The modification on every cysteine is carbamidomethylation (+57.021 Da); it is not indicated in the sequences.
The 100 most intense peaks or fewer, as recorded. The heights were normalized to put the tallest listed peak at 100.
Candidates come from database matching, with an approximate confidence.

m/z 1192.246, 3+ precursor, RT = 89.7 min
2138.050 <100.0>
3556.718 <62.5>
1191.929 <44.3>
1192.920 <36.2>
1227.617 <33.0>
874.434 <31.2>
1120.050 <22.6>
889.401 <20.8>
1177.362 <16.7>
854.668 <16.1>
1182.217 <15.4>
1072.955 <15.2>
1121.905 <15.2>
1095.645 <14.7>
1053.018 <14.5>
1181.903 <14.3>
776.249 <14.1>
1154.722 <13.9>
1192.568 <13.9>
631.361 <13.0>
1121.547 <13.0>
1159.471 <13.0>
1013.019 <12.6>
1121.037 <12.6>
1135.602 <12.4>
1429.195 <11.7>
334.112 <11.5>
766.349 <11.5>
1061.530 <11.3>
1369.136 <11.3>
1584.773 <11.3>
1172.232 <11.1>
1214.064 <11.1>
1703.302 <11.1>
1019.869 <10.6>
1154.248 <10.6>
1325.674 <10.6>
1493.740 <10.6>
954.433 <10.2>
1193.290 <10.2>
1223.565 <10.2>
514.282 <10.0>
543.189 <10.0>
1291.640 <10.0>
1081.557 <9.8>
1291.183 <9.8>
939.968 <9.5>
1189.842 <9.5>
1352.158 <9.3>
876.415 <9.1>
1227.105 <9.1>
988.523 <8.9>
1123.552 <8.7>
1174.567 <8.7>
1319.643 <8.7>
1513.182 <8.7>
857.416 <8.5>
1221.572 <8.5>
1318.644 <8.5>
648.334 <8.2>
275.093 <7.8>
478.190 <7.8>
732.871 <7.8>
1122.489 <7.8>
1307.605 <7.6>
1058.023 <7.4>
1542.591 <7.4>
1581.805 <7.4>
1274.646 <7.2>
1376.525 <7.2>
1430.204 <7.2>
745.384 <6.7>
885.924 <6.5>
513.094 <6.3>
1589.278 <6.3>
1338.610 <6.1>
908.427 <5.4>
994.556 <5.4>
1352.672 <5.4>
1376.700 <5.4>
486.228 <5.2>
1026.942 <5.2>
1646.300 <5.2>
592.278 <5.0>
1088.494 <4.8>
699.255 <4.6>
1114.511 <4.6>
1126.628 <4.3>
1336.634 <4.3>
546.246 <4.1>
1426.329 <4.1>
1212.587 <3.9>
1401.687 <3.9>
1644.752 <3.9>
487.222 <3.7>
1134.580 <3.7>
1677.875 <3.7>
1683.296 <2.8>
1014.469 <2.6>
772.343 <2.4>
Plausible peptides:
  LQDYAQSTSQTLTPYAETISNQFLENTNQLR, 0.90
Modifications: none
Monoisotopic mass: 3573.7223 Da
Matched intensity: 24%
Neutral mass: 3573.716 Da
Order not shown by the fragments: L1-Q10, P14-E17, T18-S20, N21-Q22, F23-L24, T27-R31
Fragment ions: 2138.050 [y18], 874.434 [y7], 1120.050 [y19(2+)], 889.401 [b8-H2O], 631.361 [y5], 1325.674 [y23-H2O(2+)], 1223.565 [b11], 1227.105 [y21(2+)], 1319.643 [b12-H2O M+1], 857.416 [y7-NH3], 1318.644 [b12-H2O], 478.190 [int(QDYA)], 1122.489 [b10], 745.384 [y6], 1376.700 [y11], 1336.634 [b12], 1134.580 [y9], 1677.875 [y14]

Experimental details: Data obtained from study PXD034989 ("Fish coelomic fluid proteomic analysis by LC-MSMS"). Protease for the digest: trypsin. These spectra were measured on timsTOF Pro.